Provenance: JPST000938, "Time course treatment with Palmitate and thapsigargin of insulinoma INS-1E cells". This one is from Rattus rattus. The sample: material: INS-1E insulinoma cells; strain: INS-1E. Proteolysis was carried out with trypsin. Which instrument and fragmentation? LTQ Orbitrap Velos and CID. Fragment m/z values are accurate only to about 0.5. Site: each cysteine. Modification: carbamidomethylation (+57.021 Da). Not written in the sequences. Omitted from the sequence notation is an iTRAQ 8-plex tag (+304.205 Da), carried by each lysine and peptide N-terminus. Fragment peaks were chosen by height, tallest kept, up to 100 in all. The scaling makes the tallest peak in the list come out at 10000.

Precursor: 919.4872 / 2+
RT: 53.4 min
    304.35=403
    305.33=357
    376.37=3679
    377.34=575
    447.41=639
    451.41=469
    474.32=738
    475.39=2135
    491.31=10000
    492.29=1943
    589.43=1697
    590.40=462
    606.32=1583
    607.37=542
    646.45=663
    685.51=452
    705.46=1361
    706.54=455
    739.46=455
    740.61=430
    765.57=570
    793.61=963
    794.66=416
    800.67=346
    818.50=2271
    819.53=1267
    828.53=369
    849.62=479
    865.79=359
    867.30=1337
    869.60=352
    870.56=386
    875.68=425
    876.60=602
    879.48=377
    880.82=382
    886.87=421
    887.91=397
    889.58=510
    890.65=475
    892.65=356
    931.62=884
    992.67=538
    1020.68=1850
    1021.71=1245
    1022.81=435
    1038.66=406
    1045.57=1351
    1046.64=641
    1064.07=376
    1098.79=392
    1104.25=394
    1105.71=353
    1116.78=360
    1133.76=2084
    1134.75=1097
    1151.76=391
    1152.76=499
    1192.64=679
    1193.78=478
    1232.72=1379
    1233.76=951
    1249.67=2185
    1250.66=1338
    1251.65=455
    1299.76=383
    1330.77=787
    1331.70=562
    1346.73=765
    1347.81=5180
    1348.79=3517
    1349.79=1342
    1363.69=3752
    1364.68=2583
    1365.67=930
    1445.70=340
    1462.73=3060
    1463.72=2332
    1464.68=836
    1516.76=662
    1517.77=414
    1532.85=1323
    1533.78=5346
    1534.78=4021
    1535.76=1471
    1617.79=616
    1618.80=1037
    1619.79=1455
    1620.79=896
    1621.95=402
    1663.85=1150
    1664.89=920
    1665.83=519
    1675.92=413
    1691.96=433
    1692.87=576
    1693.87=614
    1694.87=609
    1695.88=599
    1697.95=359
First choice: AVNGFNILVDGGSDR [very strong, 99%]
Chemical formula: C72[13C]7H128N23[15N]O26
Theoretical neutral mass: 1836.9637 Da
Precursor error: -2.1 ppm
Share of listed intensity explained: 66%
Cleavages seen: 11 of 14
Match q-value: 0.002
Cleavage: one end was not made by the enzyme
Peak annotations:
b(1)+ 376.37
a(2)+ 447.41
y(5)-NH3+ 474.32
b(2)+ 475.39
y(5)+ 491.31
y(5)+ M+1 492.29
b(3)+ 589.43
b(3)+ M+1 590.40
y(6)+ 606.32
y(6)+ M+1 607.37
b(4)+ 646.45
y(7)+ 705.46
y(7)+ M+1 706.54
a(5)+ 765.57
b(5)+ 793.61
b(5)+ M+1 794.66
y(8)+ 818.50
y(8)+ M+1 819.53
a(6)+ 879.48
b(6)-H2O+ 889.58
y(9)+ 931.62
a(7)+ 992.67
b(7)+ 1020.68
b(7)+ M+1 1021.71
y(10)+ 1045.57
y(10)+ M+1 1046.64
a(8)+ 1105.71
b(8)-NH3+ 1116.78
b(8)+ 1133.76
b(8)+ M+1 1134.75
y(11)+ 1192.64
y(11)+ M+1 1193.78
b(9)+ 1232.72
b(9)+ M+1 1233.76
y(12)+ 1249.67
y(12)+ M+1 1250.66
b(10)-NH3+ 1330.77
b(10)-NH3+ M+1 1331.70
y(13)-NH3+ 1346.73
b(10)+ 1347.81
b(10)+ M+1 1348.79
y(13)+ 1363.69
y(13)+ M+1 1364.68
y(14)-NH3+ 1445.70
y(14)+ 1462.73
y(14)+ M+1 1463.72
b(14)+ 1663.85
b(14)+ M+1 1664.89